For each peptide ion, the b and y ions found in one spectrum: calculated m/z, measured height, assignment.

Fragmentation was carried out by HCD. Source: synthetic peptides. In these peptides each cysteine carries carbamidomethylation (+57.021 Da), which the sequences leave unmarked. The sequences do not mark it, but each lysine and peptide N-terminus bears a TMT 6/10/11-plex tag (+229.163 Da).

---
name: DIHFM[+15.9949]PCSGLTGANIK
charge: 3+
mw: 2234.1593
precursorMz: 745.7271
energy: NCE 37
peaks:
- [298.174, 76, "b3^2+"]
- [345.197, 38, "b1"]
- [371.708, 53, "b4^2+"]
- [376.276, 84, "y1"]
- [445.226, 64, "b5^2+"]
- [458.281, 57, "b2"]
- [489.360, 32, "y2"]
- [493.752, 3, "b6^2+"]
- [573.767, 7, "b7^2+"]
- [595.340, 100, "b3"]
- [603.403, 33, "y3"]
- [617.283, 4, "b8^2+"]
- [645.794, 7, "b9^2+"]
- [673.869, 3, "y11^2+"]
- [674.440, 19, "y4"]
- [731.461, 56, "y5"]
- [742.409, 57, "b4"]
- [832.509, 53, "y6"]
- [889.444, 28, "b5"]
- [945.593, 7, "y7"]
- [1002.615, 13, "y8"]
- [1089.646, 15, "y9"]
- [1249.677, 4, "y10"]
- [1346.730, 9, "y11"]

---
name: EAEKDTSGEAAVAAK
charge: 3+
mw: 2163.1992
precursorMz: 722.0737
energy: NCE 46
peaks:
- [359.213, 57, "b1"]
- [376.276, 66, "y1"]
- [430.250, 30, "b2"]
- [444.771, 4, "y7^2+"]
- [447.313, 58, "y2"]
- [458.779, 7, "b4^2+"]
- [473.282, 5, "y8^2+"]
- [516.292, 68, "b5^2+"]
- [516.798, 22, "y9^2+"]
- [518.350, 73, "y3"]
- [559.292, 41, "b3"]
- [566.816, 9, "b6^2+"]
- [567.322, 4, "y10^2+"]
- [610.332, 12, "b7^2+"]
- [617.418, 24, "y4"]
- [624.835, 5, "y11^2+"]
- [638.843, 22, "b8^2+"]
- [688.456, 15, "y5"]
- [703.364, 100, "b9^2+"]
- [738.883, 50, "b10^2+"]
- [759.493, 10, "y6"]
- [774.401, 26, "b11^2+"]
- [823.935, 3, "b12^2+"]
- [859.454, 4, "b13^2+"]
- [888.535, 4, "y7"]
- [916.550, 3, "b4"]
- [945.557, 5, "y8"]
- [1031.577, 11, "b5"]
- [1032.589, 7, "y9"]
- [1133.636, 5, "y10"]
- [1405.721, 6, "b9"]
- [1476.758, 3, "b10"]
- [1547.795, 2, "b11"]

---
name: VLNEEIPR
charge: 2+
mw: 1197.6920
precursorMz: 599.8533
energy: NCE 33
peaks:
- [175.119, 27, "y1"]
- [272.172, 43, "y2"]
- [329.239, 51, "b1"]
- [385.256, 66, "y3"]
- [442.323, 19, "b2"]
- [514.298, 39, "y4"]
- [556.366, 18, "b3"]
- [643.341, 7, "y5"]
- [685.408, 47, "b4"]
- [757.384, 17, "y6"]
- [814.451, 100, "b5"]
- [870.468, 43, "y7"]
- [927.535, 44, "b6"]

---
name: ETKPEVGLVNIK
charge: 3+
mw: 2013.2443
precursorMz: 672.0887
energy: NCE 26
peaks:
- [359.213, 12, "b1"]
- [376.276, 38, "y1"]
- [409.263, 47, "b3^2+"]
- [460.260, 5, "b2"]
- [489.360, 15, "y2"]
- [522.310, 64, "b5^2+"]
- [571.845, 56, "b6^2+"]
- [599.374, 8, "y9^2+"]
- [600.355, 26, "b7^2+"]
- [603.403, 65, "y3"]
- [656.897, 78, "b8^2+"]
- [702.471, 34, "y4"]
- [706.432, 100, "b9^2+"]
- [763.453, 39, "b10^2+"]
- [778.003, 6, "y10^2+"]
- [815.555, 9, "y5"]
- [817.518, 4, "b3"]
- [819.995, 40, "b11^2+"]
- [828.527, 20, "y11^2+"]
- [872.577, 28, "y6"]
- [971.645, 20, "y7"]
- [1197.740, 15, "y9"]

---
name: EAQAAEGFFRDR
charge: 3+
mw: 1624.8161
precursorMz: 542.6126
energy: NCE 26
peaks:
- [175.119, 46, "y1"]
- [290.146, 3, "y2"]
- [359.213, 4, "b1"]
- [399.206, 62, "y6^2+"]
- [430.250, 3, "b2"]
- [463.728, 3, "y7^2+"]
- [534.765, 2, "y9^2+"]
- [558.308, 12, "b3"]
- [593.315, 2, "y4"]
- [629.346, 17, "b4"]
- [634.313, 10, "y11^2+"]
- [668.846, 7, "b10^2+"]
- [700.383, 13, "b5"]
- [726.359, 100, "b11^2+"]
- [797.405, 4, "y6"]
- [829.425, 27, "b6"]
- [886.447, 5, "b7"]

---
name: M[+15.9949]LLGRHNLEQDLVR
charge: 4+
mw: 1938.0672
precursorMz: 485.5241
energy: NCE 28
peaks:
- [175.119, 23, "y1"]
- [194.139, 2, "y3^2+"]
- [251.653, 1, "y4^2+"]
- [274.187, 28, "y2"]
- [315.682, 7, "y5^2+"]
- [318.523, 3, "b6^3+"]
- [356.538, 84, "b7^3+"]
- [377.206, 11, "b1"]
- [380.203, 2, "y6^2+"]
- [387.271, 40, "y3"]
- [394.232, 43, "b8^3+"]
- [408.752, 5, "b5^2+"]
- [436.745, 2, "y7^2+"]
- [437.246, 93, "b9^3+"]
- [477.281, 53, "b6^2+"]
- [479.933, 30, "b10^3+"]
- [490.290, 21, "b2"]
- [502.298, 94, "y4"]
- [518.275, 24, "b11^3+"]
- [534.303, 100, "b7^2+"]
- [590.845, 28, "b8^2+"]
- [630.357, 67, "y5"]
- [640.347, 1, "y10^2+"]
- [655.366, 32, "b9^2+"]
- [668.858, 18, "y11^2+"]
- [719.395, 2, "b10^2+"]
- [725.400, 4, "y12^2+"]
- [759.400, 27, "y6"]
- [776.909, 5, "b11^2+"]
- [872.484, 2, "y7"]